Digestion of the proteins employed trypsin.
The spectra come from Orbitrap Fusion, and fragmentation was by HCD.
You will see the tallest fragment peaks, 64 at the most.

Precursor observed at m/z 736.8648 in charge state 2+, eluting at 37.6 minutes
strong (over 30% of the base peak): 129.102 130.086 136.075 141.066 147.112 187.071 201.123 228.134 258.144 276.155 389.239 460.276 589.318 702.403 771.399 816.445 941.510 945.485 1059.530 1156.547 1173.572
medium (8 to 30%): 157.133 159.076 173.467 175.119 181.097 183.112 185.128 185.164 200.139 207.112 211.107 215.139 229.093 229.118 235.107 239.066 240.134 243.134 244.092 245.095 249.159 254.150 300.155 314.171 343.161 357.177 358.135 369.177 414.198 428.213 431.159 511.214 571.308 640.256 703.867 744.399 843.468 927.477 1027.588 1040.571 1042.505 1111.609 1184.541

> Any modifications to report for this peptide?
The answer is no.

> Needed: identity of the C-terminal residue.
K (lysine).

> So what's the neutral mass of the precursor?
Subtract 1.00728 from the m/z and multiply the result by 2: 1471.715 Da.

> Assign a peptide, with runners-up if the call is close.
ADLNNENLEALEK (very high)

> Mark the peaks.
147.112,y1 +K
276.155,y2 +E
389.239,y3 +L
460.276,y4 +A
589.318,y5 +E
702.403,y6 +L
816.445,y7 +N
945.485,y8 +E
1059.530,y9 +N
1173.572,y10 +N
187.071,b2 +AD
300.155,b3 +L
414.198,b4 +N
129.102,y1-H2O
130.086,y1-NH3
258.144,y2-H2O
571.308,y5-H2O
927.477,y8-H2O
1042.505,y9-NH3
1156.547,y10-NH3
511.214,b5-NH3
640.256,b6-NH3
159.076,a2
157.133,int AL-CO
185.128,int AL
200.139,int LN-CO
201.123,int DL-CO
215.139,int LE-CO
228.134,int LN
229.093,int NN
229.118,int DL
243.134,int LE
244.092,int NE
314.171,int LEA
343.161,int DLN
357.177,int ENL
358.135,int NNE
428.213,int NLEA